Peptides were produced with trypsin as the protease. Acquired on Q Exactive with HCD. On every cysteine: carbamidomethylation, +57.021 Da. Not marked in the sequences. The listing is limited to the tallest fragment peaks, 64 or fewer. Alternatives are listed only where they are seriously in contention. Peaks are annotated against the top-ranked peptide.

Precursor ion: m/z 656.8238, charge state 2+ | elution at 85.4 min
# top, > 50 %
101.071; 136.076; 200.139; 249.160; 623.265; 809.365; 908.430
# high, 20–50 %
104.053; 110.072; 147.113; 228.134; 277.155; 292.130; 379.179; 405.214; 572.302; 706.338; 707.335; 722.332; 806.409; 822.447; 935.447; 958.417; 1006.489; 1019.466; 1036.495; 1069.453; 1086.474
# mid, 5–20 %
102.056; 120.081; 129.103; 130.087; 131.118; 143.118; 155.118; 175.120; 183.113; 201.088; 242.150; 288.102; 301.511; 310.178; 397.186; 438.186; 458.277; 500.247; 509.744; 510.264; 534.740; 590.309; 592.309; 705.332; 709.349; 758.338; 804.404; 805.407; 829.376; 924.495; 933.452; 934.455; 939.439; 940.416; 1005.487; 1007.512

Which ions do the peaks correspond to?
147.113 y1+; 438.186 y3+; 623.265 y5+; 722.332 y6+; 809.365 y7+; 908.430 y8+; 1036.495 y9+; 277.155 b2+; 405.214 b3+; 129.103 y1-H2O+; 130.087 y1-NH3+; 1019.466 y9-NH3+; 509.744 y9-H2O++; 249.160 a2+; 101.071 imm. Q; 104.053 imm. M; 136.076 imm. Y

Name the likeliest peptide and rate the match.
{"LYQVSVGQCMK": "99%"}

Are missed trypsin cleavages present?
None were missed.